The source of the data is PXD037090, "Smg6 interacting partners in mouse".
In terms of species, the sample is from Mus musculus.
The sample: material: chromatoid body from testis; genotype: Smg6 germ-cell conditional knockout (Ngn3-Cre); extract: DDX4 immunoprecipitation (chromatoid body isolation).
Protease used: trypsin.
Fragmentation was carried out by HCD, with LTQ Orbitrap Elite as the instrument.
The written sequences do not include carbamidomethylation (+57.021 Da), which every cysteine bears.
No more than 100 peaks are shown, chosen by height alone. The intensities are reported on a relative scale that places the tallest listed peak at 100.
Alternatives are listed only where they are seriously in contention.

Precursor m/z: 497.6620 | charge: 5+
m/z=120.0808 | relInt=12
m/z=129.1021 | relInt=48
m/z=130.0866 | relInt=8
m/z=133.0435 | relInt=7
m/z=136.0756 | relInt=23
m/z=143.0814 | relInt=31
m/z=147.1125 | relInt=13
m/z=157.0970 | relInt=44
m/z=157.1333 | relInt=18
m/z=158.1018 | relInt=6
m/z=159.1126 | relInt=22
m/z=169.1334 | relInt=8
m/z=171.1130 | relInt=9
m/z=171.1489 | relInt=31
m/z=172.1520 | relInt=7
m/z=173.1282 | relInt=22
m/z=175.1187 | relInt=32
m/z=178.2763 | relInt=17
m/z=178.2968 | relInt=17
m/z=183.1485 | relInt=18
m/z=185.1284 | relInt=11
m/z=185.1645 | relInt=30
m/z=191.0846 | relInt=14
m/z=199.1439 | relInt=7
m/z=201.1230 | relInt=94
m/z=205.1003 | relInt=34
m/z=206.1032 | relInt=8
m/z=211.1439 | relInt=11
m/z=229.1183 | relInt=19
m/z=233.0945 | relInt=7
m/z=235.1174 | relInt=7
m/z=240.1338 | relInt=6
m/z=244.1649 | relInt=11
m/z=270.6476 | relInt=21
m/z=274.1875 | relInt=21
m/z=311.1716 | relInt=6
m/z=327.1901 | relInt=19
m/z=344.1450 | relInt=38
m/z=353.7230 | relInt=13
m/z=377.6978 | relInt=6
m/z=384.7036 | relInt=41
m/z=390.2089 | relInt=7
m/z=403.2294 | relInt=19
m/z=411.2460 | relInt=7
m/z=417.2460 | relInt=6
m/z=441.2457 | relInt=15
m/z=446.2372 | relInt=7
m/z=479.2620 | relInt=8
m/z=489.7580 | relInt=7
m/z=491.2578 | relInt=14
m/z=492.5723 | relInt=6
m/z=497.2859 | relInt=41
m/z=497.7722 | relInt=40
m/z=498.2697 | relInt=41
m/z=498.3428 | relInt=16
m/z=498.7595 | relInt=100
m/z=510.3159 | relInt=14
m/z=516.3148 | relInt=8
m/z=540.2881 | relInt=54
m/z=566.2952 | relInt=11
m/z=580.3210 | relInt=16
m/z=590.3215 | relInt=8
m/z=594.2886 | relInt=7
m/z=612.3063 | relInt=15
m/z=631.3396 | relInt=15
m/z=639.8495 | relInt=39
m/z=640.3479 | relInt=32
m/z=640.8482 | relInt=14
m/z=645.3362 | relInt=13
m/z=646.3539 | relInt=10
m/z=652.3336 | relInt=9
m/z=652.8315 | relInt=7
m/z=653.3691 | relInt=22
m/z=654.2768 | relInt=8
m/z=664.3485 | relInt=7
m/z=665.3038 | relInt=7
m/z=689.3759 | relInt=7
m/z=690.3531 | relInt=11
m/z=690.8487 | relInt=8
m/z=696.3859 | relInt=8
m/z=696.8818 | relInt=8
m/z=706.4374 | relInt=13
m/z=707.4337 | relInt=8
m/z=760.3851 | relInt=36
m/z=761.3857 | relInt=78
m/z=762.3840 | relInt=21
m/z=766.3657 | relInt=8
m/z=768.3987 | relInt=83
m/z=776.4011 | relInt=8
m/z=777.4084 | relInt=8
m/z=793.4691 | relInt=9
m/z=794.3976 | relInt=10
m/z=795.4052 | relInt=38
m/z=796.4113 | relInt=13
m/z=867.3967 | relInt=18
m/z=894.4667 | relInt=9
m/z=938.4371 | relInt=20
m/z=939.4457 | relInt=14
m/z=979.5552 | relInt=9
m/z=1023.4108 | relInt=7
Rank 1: SMPLSTEGGGSHHKVSVSPVVHVR (fairly high)
Modified residues: none; Molecular formula: C106H174N34O33S; Mass error: +1.3 ppm; Share of listed intensity explained: 10%; Bond coverage: 9 of 23; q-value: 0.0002; Neutral mass: 2483.274 Da
What each peak is:
175.1187 → y1
191.0846 → a2
274.1875 → y2
327.1901 → y9+++
353.7230 → y6++
411.2460 → y3
510.3159 → y4
580.3210 → y17+++
706.4374 → y6
793.4691 → y7
938.4371 → b19++
979.5552 → y9